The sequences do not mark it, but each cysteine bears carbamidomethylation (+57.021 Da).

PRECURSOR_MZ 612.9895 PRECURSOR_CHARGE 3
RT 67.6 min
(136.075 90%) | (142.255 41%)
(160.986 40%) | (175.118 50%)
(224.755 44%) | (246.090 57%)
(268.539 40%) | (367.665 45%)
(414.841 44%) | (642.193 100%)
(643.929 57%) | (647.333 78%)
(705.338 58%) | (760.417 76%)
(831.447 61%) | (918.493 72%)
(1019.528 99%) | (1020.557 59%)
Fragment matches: 647.333 -> y6 | 760.417 -> y7 +L | 831.447 -> y8 +A | 918.493 -> y9 +S | 1019.528 -> y10 +T | 246.090 -> b2 +MN | 705.338 -> b6
Potential peptides:
- MNLFQAITSALDNSLAK 90%
PTMs: none
Chemical formula: C80H133N21O26S
Precursor error: +0.8 ppm
Bond coverage: 7 of 16
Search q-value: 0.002

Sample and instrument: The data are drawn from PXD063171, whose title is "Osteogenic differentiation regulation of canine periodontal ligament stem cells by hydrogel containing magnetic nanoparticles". The sample was prepared from Canis lupus lupus. The sample: material: periodontal ligament stem cells. Cleaved with trypsin. Spectra were acquired on Q Exactive.